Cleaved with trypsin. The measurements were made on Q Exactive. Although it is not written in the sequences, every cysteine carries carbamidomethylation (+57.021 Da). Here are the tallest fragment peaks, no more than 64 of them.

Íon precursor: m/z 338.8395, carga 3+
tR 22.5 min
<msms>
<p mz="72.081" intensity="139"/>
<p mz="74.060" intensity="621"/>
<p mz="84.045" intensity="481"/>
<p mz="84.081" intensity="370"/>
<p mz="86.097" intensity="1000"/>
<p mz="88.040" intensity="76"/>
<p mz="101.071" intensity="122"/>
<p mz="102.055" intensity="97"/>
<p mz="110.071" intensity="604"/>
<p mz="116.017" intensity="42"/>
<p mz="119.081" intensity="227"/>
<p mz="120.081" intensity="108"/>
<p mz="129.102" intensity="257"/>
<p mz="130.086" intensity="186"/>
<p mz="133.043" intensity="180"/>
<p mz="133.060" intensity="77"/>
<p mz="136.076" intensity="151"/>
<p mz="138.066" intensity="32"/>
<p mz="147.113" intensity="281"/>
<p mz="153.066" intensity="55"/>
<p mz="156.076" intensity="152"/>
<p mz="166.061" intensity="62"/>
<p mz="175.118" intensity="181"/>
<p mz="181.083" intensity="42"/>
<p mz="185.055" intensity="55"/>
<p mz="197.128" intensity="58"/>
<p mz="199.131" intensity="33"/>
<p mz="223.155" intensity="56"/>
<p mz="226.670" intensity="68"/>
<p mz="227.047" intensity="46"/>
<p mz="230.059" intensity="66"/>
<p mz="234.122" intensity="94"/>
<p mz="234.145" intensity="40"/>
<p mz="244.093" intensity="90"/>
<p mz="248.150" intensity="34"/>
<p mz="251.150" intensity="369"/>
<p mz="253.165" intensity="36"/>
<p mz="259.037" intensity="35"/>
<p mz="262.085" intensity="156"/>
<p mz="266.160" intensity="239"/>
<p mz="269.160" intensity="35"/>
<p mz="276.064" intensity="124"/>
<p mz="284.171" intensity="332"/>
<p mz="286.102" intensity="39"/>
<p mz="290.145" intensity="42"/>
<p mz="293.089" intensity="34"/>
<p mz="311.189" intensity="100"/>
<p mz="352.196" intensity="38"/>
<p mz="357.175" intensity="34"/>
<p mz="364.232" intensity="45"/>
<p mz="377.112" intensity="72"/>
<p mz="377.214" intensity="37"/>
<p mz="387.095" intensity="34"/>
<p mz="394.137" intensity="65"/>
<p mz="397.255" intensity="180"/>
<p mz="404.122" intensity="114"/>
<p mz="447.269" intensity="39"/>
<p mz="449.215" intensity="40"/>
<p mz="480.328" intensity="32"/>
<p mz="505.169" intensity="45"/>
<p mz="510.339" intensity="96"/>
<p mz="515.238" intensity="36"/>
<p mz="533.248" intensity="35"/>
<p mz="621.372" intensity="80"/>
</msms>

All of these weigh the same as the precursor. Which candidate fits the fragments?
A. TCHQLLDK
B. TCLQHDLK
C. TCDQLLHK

The answer is C, TCDQLLHK. Compare the matched b and y ions: 4 for A, 4 for B and 10 for C.

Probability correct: 99%
Peak annotations: y1 = 147.113; y1++ = 74.060; y2 = 284.171; y3 = 397.255; y3++ = 199.131; y4 = 510.339; y6++ = 377.214; b2 = 262.085; b3 = 377.112; b4 = 505.169; y1-H2O = 129.102; y1-NH3 = 130.086; y2-H2O = 266.160; y5-NH3 = 621.372; y5-NH3++ = 311.189; int. LH-CO = 223.155; int. DQ = 244.093; int. LH = 251.150; int. CD = 276.064; int. DQL = 357.175; int. LLH = 364.232; int. CDQ = 404.122; immonium Q-NH3 = 84.045; immonium K-NH3 = 84.081; immonium L/I = 86.097; immonium D = 88.040; immonium Q = 101.071; immonium H = 110.071; immonium C(cam) = 133.043